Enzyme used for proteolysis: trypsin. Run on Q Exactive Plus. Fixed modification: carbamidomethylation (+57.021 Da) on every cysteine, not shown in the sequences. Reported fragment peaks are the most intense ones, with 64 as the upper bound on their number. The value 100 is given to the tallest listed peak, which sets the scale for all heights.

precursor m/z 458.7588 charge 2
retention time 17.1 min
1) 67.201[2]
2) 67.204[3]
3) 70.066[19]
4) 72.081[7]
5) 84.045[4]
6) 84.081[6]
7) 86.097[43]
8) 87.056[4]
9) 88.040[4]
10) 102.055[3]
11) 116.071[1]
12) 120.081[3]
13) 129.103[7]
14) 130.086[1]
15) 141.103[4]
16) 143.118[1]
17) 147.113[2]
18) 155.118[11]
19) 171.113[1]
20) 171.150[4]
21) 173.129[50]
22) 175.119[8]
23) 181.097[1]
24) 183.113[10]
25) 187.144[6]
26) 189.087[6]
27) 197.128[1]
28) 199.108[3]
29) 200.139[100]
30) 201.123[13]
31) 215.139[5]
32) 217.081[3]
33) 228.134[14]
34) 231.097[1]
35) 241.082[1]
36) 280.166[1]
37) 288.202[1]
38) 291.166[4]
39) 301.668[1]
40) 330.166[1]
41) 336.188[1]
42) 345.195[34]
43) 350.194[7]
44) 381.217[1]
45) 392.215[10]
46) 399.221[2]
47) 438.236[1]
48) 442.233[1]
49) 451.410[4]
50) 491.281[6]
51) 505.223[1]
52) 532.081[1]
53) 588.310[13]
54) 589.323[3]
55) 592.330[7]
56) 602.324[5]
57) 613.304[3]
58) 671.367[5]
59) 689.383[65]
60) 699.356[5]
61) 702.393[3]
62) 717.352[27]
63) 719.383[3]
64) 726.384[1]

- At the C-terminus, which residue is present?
  Lysine, symbol K.

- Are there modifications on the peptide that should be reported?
  Nope.

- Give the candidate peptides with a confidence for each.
  NIPTVTGSK
Confidence in the match: very strong

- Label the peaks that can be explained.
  {"a2": 200.139, "y7": 689.383, "internal TV-CO": 173.129, "Imm-L/I": 86.097, "y7^2+": 345.195, "Imm-P": 70.066, "b2": 228.134, "internal TV": 201.123, "internal TV-H2O": 183.113, "y4": 392.215, "y6": 592.330, "y1-H2O": 129.103, "Imm-V": 72.081, "y5": 491.281, "Imm-K-NH3": 84.081, "y7-H2O": 671.367, "y3": 291.166, "a1": 87.056, "internal PT": 199.108, "internal PTVT": 399.221, "y1": 147.113, "internal PT-CO": 171.113, "y7-H2O^2+": 336.188, "internal PT-H2O": 181.097, "y1-NH3": 130.086}